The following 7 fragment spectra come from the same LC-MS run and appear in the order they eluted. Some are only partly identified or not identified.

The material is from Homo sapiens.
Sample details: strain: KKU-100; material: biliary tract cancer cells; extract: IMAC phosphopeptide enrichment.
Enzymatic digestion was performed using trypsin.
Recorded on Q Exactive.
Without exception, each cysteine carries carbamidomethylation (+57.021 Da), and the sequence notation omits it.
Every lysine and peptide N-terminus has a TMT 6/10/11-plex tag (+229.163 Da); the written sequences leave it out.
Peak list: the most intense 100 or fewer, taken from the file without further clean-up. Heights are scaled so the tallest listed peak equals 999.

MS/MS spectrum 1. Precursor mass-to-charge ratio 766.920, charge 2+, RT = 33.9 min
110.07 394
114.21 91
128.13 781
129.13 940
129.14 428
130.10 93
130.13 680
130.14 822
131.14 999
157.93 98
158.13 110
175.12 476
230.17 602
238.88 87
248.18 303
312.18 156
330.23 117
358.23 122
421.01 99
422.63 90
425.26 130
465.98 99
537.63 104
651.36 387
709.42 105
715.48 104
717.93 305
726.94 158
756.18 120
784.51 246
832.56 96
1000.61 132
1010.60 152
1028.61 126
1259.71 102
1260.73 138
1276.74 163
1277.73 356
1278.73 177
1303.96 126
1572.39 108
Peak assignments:
  110.07 H immonium
  128.13 reporter
  129.13 reporter
  129.14 reporter
  130.13 reporter
  130.14 reporter
  131.14 reporter
  175.12 y1
  230.17 whole tag
  312.18 y2
  330.23 a1
  358.23 b1
  425.26 y3
  651.36 y5
  715.48 b2
  717.93 prec-H3PO4++
  784.51 b3-H3PO4
  1010.60 b5-H3PO4
Candidate sequences:
#1 QKS[Phospho]PEIHR - 0.99
Modifications: phosphorylation on S3; Intensity explained: 72%; Protein: Bcl-2-associated transcription factor 1 (BCLAF1, Q9NYF8)

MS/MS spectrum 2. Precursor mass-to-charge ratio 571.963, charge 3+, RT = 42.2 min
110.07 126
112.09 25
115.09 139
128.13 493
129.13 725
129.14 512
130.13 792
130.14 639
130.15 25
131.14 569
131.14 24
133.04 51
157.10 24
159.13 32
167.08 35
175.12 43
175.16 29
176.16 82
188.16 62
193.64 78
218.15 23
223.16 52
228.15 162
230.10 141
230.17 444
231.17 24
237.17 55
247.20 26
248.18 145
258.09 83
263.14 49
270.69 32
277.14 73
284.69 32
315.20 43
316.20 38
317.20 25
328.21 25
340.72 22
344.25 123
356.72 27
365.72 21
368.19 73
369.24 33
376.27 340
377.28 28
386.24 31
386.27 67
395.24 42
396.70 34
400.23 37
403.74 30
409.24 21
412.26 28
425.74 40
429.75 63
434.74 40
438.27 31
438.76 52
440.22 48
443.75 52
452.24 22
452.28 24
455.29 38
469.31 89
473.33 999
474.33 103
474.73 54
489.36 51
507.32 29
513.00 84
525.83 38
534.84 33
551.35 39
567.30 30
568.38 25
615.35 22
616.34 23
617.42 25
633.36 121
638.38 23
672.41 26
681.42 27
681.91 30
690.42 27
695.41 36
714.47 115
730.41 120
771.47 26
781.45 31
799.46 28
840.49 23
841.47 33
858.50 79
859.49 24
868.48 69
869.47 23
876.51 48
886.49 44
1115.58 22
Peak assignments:
  112.09 R-NH3 immonium
  128.13 reporter
  129.13 reporter
  129.14 reporter
  130.13 reporter
  130.14 reporter
  130.15 reporter
  131.14 reporter
  131.14 reporter
  133.04 C(cam) immonium
  193.64 b1++
  228.15 b2-H3PO4++
  230.10 int. PC-CO
  230.17 whole tag
  231.17 whole tag iso1
  237.17 y2++
  258.09 int. PC
  277.14 b2++
  284.69 b3-H3PO4++
  328.21 b4-H3PO4++
  356.72 b5-H3PO4++
  368.19 b4-H2O++
  376.27 y1
  377.28 y1 iso1
  386.27 b1
  396.70 b5-H2O++
  400.23 b6-H3PO4++
  440.22 b6-H2O++
  443.75 b7-H3PO4++
  455.29 b2-H3PO4
  473.33 y2
  474.33 y2 iso1
  568.38 b3-H3PO4
  615.35 y3-H2O
  616.34 y3-NH3
  633.36 y3
  730.41 y4
  799.46 b6-H3PO4
  886.49 b7-H3PO4
Candidate sequences:
#1 RS[Phospho]LSGSSPCPK - 0.99
Modifications: phosphorylation on S2; Intensity explained: 72%; Protein: Serine/arginine repetitive matrix protein 2 (SRRM2, Q9UQ35)

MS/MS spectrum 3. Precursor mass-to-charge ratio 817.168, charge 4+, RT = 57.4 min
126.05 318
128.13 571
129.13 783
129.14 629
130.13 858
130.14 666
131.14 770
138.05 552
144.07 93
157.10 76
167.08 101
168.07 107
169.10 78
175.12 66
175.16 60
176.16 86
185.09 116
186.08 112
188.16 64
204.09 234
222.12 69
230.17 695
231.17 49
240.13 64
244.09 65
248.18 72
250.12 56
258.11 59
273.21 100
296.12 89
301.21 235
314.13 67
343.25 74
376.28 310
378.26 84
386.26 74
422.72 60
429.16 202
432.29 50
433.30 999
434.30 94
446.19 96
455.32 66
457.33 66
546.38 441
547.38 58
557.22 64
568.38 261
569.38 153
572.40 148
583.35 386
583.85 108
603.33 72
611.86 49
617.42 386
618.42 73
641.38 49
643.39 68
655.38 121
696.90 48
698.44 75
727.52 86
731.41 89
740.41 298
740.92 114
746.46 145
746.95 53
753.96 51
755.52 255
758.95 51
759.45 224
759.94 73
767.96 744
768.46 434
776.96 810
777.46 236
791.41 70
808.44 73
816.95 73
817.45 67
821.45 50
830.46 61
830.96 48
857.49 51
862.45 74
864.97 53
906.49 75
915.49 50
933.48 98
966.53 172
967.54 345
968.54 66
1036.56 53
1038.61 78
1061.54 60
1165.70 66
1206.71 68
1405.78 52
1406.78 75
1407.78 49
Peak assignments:
  128.13 reporter
  129.13 reporter
  129.14 reporter
  130.13 reporter
  130.14 reporter
  131.14 reporter
  230.17 whole tag
  231.17 whole tag iso1
  273.21 a1
  296.12 int. PTD-H2O
  301.21 b1
  314.13 int. PTD
  376.28 y1
  378.26 b3++
  429.16 int. PSED
  433.30 y2
  434.30 y2 iso1
  546.38 y3
  547.38 y3 iso1
  557.22 int. PSEDQ
  583.35 b7++
  583.85 b7++ iso1
  611.86 b8++
  617.42 y4
  618.42 y4 iso1
  655.38 b9++
  696.90 b10-H2O++
  727.52 a3
  740.41 b11-H3PO4++
  740.92 b11-H3PO4++ iso1
  746.46 y5
  755.52 b3
  857.49 y6-NH3
  1165.70 b7
Candidate sequences:
#1 APKPPTDGSTS[Phospho]PTSTPSEDQEALGK - 0.45
#2 APKPPTDGST[Phospho]SPTSTPSEDQEALGK - 0.35
Protein: Lysine-specific demethylase 2B (KDM2B, Q8NHM5)

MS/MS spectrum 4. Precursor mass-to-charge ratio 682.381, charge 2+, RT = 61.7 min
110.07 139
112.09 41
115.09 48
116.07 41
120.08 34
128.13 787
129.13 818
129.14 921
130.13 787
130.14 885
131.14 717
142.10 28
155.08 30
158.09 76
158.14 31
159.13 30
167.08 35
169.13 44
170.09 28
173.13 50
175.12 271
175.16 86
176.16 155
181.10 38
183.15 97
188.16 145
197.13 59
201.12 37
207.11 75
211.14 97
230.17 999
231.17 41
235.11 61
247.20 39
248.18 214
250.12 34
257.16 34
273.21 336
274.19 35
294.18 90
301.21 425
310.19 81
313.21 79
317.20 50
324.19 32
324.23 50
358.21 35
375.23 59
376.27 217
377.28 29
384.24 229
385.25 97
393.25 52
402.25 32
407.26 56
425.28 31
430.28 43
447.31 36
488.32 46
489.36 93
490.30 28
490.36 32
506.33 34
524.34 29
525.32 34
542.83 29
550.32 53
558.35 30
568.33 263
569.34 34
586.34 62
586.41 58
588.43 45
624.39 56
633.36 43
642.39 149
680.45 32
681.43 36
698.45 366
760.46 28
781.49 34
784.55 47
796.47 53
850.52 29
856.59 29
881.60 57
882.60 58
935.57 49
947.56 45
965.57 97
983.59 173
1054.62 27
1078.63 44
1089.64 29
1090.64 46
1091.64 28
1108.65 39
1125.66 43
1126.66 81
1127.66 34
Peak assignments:
  112.09 R-NH3 immonium
  128.13 reporter
  129.13 reporter
  129.14 reporter
  130.13 reporter
  130.14 reporter
  131.14 reporter
  158.09 y1-NH3
  175.12 y1
  230.17 whole tag
  231.17 whole tag iso1
  257.16 y2-NH3
  273.21 a1
  274.19 y2
  301.21 b1
  324.23 int. PLL
  358.21 y3-NH3
  375.23 y3
  425.28 int. PLLT
  488.32 y4
  524.34 int. PLLTV
  568.33 b4-H3PO4
  680.45 y6-H2O
  698.45 y6
  781.49 y7-H3PO4
  965.57 y9-H3PO4
Candidate sequences:
#1 APST[Phospho]PLLTVR - 0.99
Modifications: phosphorylation on T4; Intensity explained: 64%; Protein: Eukaryotic translation initiation factor 2A (EIF2A, Q9BY44)

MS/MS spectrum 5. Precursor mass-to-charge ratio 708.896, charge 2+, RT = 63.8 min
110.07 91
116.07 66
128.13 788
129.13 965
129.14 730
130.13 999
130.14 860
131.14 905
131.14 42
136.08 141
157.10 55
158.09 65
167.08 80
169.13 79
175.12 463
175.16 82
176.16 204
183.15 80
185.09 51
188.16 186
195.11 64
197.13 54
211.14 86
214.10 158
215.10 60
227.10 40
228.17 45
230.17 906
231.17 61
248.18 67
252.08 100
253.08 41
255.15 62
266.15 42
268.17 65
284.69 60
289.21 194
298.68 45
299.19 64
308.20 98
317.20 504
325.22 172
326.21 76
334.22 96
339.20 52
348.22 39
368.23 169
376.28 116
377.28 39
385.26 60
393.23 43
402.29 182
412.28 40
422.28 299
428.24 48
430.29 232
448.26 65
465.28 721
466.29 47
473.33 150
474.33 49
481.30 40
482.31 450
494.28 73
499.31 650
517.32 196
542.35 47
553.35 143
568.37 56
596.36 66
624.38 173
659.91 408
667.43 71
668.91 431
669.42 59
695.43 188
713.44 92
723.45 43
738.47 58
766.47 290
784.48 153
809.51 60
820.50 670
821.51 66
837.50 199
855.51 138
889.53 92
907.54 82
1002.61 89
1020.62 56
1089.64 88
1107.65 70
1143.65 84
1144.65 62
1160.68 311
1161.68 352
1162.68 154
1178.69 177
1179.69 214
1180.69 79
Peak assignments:
  128.13 reporter
  129.13 reporter
  129.14 reporter
  130.13 reporter
  130.14 reporter
  131.14 reporter
  131.14 reporter
  158.09 y1-NH3
  169.13 int. PV-CO
  175.12 y1
  183.15 int. PL-CO
  195.11 int. PP
  197.13 int. PV
  211.14 int. PL
  230.17 whole tag
  231.17 whole tag iso1
  266.15 int. APP
  268.17 int. PVA
  289.21 a1
  308.20 int. PPL
  317.20 b1
  339.20 int. PVAA
  368.23 y3-NH3
  385.26 y3
  402.29 a2
  412.28 b2-H2O
  430.29 b2
  465.28 y4-NH3
  466.29 y4-NH3 iso1
  482.31 y4
  499.31 b3-H3PO4
  553.35 y5
  596.36 b4-H3PO4
  624.38 y6
  659.91 prec-H3PO4++
  695.43 b5-H3PO4
  723.45 y7
  766.47 b6-H3PO4
  820.50 y8
  821.51 y8 iso1
  837.50 b7-H3PO4
  889.53 y9-H3PO4
  1002.61 y10-H3PO4
Candidate sequences:
#1 SLS[Phospho]PVAAPPLR - 0.99
Modifications: phosphorylation on S3; Intensity explained: 68%; Protein: Putative RNA-binding protein 15B (RBM15B, Q8NDT2)

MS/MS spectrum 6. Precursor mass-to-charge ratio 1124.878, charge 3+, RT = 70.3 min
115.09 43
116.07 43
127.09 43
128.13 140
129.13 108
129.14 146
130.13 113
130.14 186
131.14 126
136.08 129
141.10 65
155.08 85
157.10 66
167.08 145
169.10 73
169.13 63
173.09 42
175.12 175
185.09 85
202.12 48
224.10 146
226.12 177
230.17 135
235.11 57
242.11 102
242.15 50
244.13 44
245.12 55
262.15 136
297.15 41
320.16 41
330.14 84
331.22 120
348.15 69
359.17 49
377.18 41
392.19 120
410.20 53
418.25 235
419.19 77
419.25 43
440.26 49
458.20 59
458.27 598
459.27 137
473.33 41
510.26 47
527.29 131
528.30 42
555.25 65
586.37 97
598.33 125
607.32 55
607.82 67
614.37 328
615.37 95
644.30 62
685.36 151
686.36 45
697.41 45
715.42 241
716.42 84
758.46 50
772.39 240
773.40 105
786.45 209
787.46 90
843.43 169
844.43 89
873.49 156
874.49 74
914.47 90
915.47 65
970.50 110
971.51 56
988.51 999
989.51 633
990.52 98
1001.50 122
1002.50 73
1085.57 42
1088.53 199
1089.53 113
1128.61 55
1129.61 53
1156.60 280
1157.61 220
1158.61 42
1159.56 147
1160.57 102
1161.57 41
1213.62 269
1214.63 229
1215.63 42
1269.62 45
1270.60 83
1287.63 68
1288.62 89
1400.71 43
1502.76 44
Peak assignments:
  127.09 int. GP-CO
  128.13 reporter
  129.13 reporter
  129.14 reporter
  130.13 reporter
  130.14 reporter
  131.14 reporter
  136.08 Y immonium
  141.10 int. PA-CO
  155.08 int. GP
  157.10 int. SP-CO
  167.08 int. SP-H2O
  169.10 int. PA
  173.09 int. TA
  175.12 y1
  185.09 int. SP
  224.10 int. GPS-H2O
  226.12 int. PAG
  230.17 whole tag
  235.11 int. YA
  242.11 int. GPS
  242.15 int. LQ
  244.13 int. AAT
  245.12 y2-NH3
  262.15 y2
  330.14 int. PSY-H2O
  331.22 b1
  348.15 int. PSY
  377.18 int. YAAA
  410.20 int. PAGPS
  418.25 b2
  419.19 int. PSYA
  419.25 b2 iso1
  440.26 y4-H2O
  458.27 y4
  459.27 y4 iso1
  527.29 y5-H3PO4
  528.30 y5-H3PO4 iso1
  586.37 a4
  598.33 y6-H3PO4
  614.37 b4
  615.37 b4 iso1
  685.36 y7-H3PO4
  686.36 y7-H3PO4 iso1
  697.41 b5-H2O
  715.42 b5
  716.42 b5 iso1
  758.46 a6
  772.39 y8-H3PO4
  773.40 y8-H3PO4 iso1
  786.45 b6
  787.46 b6 iso1
  843.43 y9-H3PO4
  844.43 y9-H3PO4 iso1
  873.49 b7
  874.49 b7 iso1
  914.47 y10-H3PO4
  915.47 y10-H3PO4 iso1
  970.50 b8-H2O
  971.51 b8-H2O iso1
  988.51 b8
  989.51 b8 iso1
  990.52 b8 iso2
  1001.50 y11-H3PO4
  1002.50 y11-H3PO4 iso1
  1085.57 b9
  1088.53 y12-H3PO4
  1089.53 y12-H3PO4 iso1
  1128.61 a10
  1129.61 a10 iso1
  1156.60 b10
  1157.61 b10 iso1
  1158.61 b10 iso2
  1159.56 y13-H3PO4
  1160.57 y13-H3PO4 iso1
  1161.57 y13-H3PO4 iso2
  1213.62 b11
  1214.63 b11 iso1
  1215.63 b11 iso2
  1287.63 y14-H3PO4
  1288.62 y14-H3PO4 iso1
  1400.71 y15-H3PO4
Candidate sequences:
#1 TSPVTASDPAGPSYAAATLQASSAASSAS[Phospho]PVSR - 0.99
Modifications: phosphorylation on S29; Intensity explained: 92%; Protein: DNA repair protein XRCC1 (XRCC1, P18887)

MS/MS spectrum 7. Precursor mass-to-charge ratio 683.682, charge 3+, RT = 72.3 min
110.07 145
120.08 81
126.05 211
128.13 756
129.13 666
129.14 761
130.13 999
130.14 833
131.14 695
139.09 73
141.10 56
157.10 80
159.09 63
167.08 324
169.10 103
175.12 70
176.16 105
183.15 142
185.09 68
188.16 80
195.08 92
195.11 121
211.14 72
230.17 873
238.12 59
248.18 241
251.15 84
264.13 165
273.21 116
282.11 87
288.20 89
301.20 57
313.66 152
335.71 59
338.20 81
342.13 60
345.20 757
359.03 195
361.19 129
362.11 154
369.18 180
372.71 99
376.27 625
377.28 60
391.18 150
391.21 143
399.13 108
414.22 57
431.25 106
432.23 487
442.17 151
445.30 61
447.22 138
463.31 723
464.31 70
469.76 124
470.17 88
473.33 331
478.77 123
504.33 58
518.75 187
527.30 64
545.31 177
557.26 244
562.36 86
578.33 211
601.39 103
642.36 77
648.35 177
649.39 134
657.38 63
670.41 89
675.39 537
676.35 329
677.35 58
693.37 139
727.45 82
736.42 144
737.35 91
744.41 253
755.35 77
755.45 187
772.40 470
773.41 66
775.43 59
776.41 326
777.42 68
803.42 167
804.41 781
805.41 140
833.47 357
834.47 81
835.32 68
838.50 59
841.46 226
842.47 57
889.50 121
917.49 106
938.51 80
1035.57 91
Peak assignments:
  120.08 F immonium
  128.13 reporter
  129.13 reporter
  129.14 reporter
  130.13 reporter
  130.14 reporter
  131.14 reporter
  230.17 whole tag
  338.20 y4++
  362.11 int. PPS[Phospho]
  372.71 y5-H3PO4++
  376.27 y1
  377.28 y1 iso1
  414.22 b2-NH3
  431.25 b2
  445.30 y2-H2O
  463.31 y2
  464.31 y2 iso1
  469.76 y7-H3PO4++
  518.75 y7++
  578.33 y3
  657.38 y4-H2O
  675.39 y4
  744.41 y5-H3PO4
  775.43 a5
  803.42 b5
  841.46 y6-H3PO4
  842.47 y6-H3PO4 iso1
  938.51 y7-H3PO4
  1035.57 y8-H3PO4
Candidate sequences:
#1 NSPFQIPPPS[Phospho]PDSK - 0.90
Modifications: phosphorylation on S10; Intensity explained: 47%; Protein: Liprin-beta-1 (PPFIBP1, Q86W92)